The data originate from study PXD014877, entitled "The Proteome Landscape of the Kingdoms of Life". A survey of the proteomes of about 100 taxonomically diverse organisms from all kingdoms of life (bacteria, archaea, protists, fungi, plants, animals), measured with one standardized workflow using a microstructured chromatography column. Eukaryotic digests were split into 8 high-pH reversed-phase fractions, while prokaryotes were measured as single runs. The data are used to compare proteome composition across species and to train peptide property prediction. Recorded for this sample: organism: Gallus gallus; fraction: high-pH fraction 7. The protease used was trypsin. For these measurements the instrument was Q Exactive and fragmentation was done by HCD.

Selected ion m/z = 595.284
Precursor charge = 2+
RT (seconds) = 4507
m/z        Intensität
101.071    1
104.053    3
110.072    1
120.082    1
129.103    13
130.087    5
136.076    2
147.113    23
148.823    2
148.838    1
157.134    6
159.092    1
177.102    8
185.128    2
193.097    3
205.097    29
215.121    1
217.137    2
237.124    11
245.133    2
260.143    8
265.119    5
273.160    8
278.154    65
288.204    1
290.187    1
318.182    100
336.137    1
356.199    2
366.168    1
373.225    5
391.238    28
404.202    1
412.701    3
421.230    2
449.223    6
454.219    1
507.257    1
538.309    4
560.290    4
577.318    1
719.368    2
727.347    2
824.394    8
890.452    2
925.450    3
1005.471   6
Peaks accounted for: y1 147.113; y4 507.257; y6 727.347; y7 824.394; y7 2+ 412.701; y8 925.450; b2 265.119; b3 366.168; y1-H2O 129.103; y1-NH3 130.087; y8-H2O 2+ 454.219; a2 237.124; imm. Y 136.076; imm. W 159.092
Match: TYTPGYSSWK, 90%
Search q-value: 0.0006 | Neutral mass: 1188.553 Da | Order taken from the database: T1-Y2, G5-Y6, S7-W9